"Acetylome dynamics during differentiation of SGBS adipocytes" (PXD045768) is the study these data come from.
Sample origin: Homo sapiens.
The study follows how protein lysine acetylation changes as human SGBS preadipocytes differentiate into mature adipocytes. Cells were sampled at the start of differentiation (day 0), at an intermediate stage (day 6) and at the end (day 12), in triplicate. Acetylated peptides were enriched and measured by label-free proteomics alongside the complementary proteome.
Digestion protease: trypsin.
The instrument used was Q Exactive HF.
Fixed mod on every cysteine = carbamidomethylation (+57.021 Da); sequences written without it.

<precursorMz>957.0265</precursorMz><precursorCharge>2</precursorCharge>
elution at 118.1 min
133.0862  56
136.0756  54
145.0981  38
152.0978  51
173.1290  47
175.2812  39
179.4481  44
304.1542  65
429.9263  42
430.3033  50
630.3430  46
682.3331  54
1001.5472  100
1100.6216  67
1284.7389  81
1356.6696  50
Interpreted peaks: 430.3033 (y3 +KLK[Acetyl]), 1001.5472 (y8), 1100.6216 (y9 +V), 1284.7389 (y11 +AL), 682.3331 (b7-H2O), 173.1290 (a2)
Suggested sequence: SLADELALVDVLEDKLK[Acetyl], probability 50%; alternatively SLADELALVDVLEDK[Acetyl]LK, probability 40%
Protein match: L-lactate dehydrogenase B chain (LDHB, P07195)
Protein positions: 44-60
Neutral mass: 1912.038 Da